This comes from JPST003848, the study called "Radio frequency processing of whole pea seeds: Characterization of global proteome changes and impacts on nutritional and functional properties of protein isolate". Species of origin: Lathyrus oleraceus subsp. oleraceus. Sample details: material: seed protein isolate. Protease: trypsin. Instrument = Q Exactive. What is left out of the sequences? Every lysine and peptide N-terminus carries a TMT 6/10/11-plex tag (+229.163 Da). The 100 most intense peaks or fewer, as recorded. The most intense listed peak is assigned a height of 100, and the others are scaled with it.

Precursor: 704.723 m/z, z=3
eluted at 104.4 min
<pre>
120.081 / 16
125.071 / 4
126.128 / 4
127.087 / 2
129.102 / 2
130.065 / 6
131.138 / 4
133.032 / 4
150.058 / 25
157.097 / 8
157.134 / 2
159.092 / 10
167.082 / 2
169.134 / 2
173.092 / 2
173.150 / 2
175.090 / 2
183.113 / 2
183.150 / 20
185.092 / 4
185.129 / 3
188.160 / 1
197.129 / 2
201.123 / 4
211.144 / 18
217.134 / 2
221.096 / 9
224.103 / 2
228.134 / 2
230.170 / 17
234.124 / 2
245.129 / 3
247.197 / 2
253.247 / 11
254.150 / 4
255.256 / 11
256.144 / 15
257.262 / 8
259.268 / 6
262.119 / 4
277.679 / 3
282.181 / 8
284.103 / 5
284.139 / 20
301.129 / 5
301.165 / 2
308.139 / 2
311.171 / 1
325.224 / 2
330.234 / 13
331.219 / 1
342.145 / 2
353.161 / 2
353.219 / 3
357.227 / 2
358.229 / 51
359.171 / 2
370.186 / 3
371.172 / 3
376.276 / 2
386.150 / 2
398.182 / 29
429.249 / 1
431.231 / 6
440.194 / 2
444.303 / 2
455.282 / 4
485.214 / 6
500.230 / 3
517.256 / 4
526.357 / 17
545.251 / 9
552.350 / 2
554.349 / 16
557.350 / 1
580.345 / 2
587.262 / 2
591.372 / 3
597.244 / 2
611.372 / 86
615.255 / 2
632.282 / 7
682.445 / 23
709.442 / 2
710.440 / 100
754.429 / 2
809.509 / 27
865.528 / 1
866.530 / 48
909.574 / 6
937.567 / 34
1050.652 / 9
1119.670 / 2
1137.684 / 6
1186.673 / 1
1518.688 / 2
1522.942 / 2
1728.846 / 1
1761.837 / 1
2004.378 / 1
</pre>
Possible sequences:
1. QPVGVVGAISPWNFPLAM 99%
Molecular formula: C97[13C]4H155N22[15N]O24S | Calculated mass: 2111.1441 Da | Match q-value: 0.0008 | Protein match: Succinate-semialdehyde dehydrogenase (KIW84_010327, A0A9D4YJN2) | Residues: 234-251 | Order not fixed by the main ion series: P11-F14, P15-L16
Peak identities: b5 710.440; b4 611.372; b1 358.229; b7 866.530; b8 937.567; int(PWN) 398.182; b6 809.509; y1 150.058; a5 682.445; int(PL-CO) 183.150; int(PW) 284.139; int(PL) 211.144; intact tag 230.170; a3 526.357; imm(F) 120.081; b3 554.349; int(PW-CO) 256.144; a1 330.234; imm(W) 159.092; y2 221.096; int(PWNF) 545.251; b9 1050.652; int(PLA) 282.181; int(VG) 157.097; a8 909.574; int(SPWN) 485.214; b10 1137.684; y4 431.231; int(WN) 301.129; int(SP) 185.092; tag reporter 131.138; tag reporter 126.128; int(IS) 201.123; b2 455.282; int(PVG) 254.150; int(NF) 262.119; int(PVGV) 353.219; int(SPW) 371.172; int(AI) 185.129; int(FP) 245.129; int(FP-CO) 217.134; b10-H2O 1119.670; int(PV-CO) 169.134; int(VG-CO) 129.102; int(IS-H2O) 183.113; int(AI-CO) 157.134; int(SP-H2O) 167.082; int(SPW-H2O) 353.161; int(NF-CO) 234.124; int(NFP) 359.171; int(PV) 197.129; int(VGA) 228.134; int(FPLA) 429.249